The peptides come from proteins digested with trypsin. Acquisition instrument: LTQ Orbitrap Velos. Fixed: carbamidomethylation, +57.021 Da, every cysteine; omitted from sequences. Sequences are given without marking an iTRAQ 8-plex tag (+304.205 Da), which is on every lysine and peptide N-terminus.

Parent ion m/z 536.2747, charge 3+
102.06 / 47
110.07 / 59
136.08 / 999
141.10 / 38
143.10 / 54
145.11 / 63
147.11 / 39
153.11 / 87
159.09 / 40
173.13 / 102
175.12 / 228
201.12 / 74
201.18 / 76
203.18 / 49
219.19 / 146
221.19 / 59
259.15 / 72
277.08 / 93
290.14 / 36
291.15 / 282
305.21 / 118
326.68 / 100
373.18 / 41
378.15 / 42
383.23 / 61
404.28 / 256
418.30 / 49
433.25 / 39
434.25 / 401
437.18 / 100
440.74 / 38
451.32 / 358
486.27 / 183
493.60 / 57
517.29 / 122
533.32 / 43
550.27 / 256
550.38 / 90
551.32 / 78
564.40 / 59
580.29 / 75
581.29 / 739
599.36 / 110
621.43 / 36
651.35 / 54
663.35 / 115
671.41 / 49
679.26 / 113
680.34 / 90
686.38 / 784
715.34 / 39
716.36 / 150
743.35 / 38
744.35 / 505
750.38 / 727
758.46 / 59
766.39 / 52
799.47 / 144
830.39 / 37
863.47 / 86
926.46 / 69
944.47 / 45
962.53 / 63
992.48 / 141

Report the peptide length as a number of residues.
It has 10 residues.

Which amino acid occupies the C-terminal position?
R, that is, arginine.

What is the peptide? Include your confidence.
EM(ox)YLSILM(ox)DR (confidence 99%)

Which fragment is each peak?
175.12,y1+
290.14,y2+
437.18,y3+
550.27,y4+
663.35,y5+
750.38,y6+
863.47,y7+
434.25,b1+
581.29,b2+
744.35,b3+
944.47,b5+
373.18,y3-CH4SO+
486.27,y4-CH4SO+
686.38,y6-CH4SO+
799.47,y7-CH4SO+
962.53,y8-CH4SO+
517.29,b2-CH4SO+
926.46,b5-H2O+
716.36,a3+
173.13,int. LS-CO
201.12,int. LS
102.06,imm E
136.08,imm Y
305.21,tag ion

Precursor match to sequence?
Error -1.6 ppm vs. calculated m/z 536.2756.